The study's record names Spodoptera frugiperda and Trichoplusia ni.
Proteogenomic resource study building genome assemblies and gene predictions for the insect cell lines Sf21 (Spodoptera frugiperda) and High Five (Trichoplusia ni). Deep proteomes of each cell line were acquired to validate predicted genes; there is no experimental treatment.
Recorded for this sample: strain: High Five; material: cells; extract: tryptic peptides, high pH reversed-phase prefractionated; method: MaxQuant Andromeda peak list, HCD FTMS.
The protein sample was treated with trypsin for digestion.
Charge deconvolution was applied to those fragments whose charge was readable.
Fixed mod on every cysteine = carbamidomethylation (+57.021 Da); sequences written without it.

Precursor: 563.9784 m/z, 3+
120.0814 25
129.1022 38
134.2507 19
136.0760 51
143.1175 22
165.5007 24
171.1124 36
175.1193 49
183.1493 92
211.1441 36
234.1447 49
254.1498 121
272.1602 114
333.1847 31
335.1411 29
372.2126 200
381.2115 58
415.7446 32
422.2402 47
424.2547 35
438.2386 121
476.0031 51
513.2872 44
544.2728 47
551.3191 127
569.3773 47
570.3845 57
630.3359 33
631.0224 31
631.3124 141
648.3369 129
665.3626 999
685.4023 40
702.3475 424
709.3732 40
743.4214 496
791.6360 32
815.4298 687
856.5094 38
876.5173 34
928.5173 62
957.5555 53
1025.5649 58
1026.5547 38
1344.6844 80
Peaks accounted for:
234.1447	y2
381.2115	y3
544.2728	y4
631.3124	y5
702.3475	y6
815.4298	y7
928.5173	y8
1025.5649	y9
513.2872	y9^2
438.2386	b4
551.3191	b5
665.3626	b6
333.1847	b6^2
129.1022	y1-H2O
648.3369	b6-NH3
183.1493	int(PL-CO)
211.1441	int(PL)
254.1498	int(LAS-H2O)
272.1602	int(LAS)
422.2402	int(PPLN)
120.0814	immonium F
136.0760	immonium Y
Match: KDPPLNPLLASYFSK
Conf.: 99%
Modifications: none
Molecular formula: C80H124N18O22
Monoisotopic mass: 1688.9138 Da
Matched intensity: 70%
Backbone bonds with an ion: 10 of 14
Precursor neutral mass: 1688.913 Da
Residues the ladder does not order: K1-P4, S14-K15